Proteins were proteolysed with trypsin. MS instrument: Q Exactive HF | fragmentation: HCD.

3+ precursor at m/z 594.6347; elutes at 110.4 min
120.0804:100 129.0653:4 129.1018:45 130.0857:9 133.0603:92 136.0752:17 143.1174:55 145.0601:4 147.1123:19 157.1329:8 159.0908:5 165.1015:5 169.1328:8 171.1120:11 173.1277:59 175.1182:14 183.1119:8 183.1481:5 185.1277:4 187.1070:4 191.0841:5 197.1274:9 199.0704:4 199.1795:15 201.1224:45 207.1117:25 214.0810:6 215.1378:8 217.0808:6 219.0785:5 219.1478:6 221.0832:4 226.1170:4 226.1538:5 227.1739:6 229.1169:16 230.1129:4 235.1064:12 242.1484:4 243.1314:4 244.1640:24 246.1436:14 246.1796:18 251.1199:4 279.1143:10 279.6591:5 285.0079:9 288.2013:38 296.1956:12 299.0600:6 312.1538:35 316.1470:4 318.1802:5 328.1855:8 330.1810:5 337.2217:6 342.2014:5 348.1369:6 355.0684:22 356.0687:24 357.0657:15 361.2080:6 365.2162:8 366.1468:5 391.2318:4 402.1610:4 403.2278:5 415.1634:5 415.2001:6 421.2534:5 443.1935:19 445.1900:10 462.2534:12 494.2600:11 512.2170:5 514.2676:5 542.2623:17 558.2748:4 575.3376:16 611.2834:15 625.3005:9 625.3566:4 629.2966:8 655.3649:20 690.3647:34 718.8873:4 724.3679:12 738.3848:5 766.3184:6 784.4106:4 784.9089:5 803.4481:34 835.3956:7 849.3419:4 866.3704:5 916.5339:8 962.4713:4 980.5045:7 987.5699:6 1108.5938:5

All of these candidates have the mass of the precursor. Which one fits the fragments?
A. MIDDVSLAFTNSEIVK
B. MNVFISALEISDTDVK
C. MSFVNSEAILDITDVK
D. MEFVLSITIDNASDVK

(C)
b and y ions with a match: 3 for A, 4 for B, 12 for C and 4 for D.

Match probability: 99%
Labelled peaks: Imm-F (120.0804) | y1-H2O (129.1018) | y6 (690.3647) | y7 (803.4481) | y1 (147.1123) | y2 (246.1796) | y5 (575.3376) | y4 (462.2534) | int DITD (445.1900) | y1-NH3 (130.0857) | y8 (916.5339) | y9 (987.5699) | b3-H2O (348.1369) | y3 (361.2080) | b3 (366.1468) | a2 (191.0841) | y5-NH3^2 (279.6591) | int ILD (342.2014) | b2 (219.0785) | b8 (866.3704) | b8-NH3 (849.3419) | int TDV (316.1470) | int NSEA (402.1610)